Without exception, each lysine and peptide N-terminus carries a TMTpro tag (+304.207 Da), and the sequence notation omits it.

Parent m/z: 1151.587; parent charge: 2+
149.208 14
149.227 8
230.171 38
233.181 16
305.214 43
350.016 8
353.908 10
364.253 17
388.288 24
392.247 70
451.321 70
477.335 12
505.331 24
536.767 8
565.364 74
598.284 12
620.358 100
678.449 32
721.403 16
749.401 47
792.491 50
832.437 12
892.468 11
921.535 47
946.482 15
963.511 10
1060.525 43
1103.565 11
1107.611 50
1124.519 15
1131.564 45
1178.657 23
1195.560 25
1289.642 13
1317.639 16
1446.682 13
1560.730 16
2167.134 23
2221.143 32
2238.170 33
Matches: {"SIDEM(ox)NNAWENLNK": "99%"}
Modified residues: oxidation on M5 | Matched intensity: 76% | Backbone bonds with an ion: 11 of 13 | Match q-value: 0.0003 | Source protein: Microtubule-actin cross-linking factor 1, isoforms 6/7 (Macf1, Q69ZZ9) | Species: Mus musculus | Measured neutral mass: 2301.159 Da | Residues the ladder does not order: M5-N7
Matched peaks: 305.214 tag ion, 364.253 a1, 392.247 b1, 451.321 y1, 477.335 a2, 505.331 b2, 565.364 y2, 620.358 b3, 678.449 y3, 721.403 a4, 749.401 b4, 792.491 y4, 832.437 b5-CH4SO, 921.535 y5, 946.482 b6-CH4SO, 1060.525 b7-CH4SO, 1107.611 y6, 1124.519 b7, 1131.564 b8-CH4SO, 1178.657 y7, 1195.560 b8, 1317.639 b9-CH4SO, 1446.682 b10-CH4SO, 1560.730 b11-CH4SO

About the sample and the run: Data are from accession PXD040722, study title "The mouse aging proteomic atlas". The sample was prepared from Mus musculus. Sample details: strain: C57BL/6J; genotype: wild type; mixed in run: ages 6, 15, 24 and 30 months. Proteins were cut into peptides with trypsin. Mass spectrometer: Orbitrap Fusion Lumos.